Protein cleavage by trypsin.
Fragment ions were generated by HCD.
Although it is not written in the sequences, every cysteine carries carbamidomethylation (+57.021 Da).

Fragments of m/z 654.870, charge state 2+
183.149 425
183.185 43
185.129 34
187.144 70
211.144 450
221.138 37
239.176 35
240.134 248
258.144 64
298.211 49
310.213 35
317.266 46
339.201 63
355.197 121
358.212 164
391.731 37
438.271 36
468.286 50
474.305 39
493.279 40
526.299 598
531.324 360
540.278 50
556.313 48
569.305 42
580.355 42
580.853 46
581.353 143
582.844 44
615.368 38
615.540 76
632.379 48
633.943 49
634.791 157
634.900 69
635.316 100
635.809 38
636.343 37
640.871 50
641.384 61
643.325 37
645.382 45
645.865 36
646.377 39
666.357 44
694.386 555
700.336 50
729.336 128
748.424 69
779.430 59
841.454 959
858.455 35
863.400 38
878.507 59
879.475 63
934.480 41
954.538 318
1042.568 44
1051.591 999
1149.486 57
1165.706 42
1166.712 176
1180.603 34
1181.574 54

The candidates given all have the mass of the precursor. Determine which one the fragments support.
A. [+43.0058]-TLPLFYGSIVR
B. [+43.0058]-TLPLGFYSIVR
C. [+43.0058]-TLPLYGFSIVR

[+43.0058]-TLPLFYGSIVR, listed as A.

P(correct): 99%
What each peak is:
  183.149 internal LP-CO
  211.144 internal LP
  240.134 b2-H2O
  258.144 b2
  355.197 b3
  358.212 internal PLF
  468.286 b4
  474.305 y4
  526.299 y9++
  531.324 y5
  582.844 y10++
  645.865 precursor-H2O++
  694.386 y6
  841.454 y7
  954.538 y8
  1051.591 y9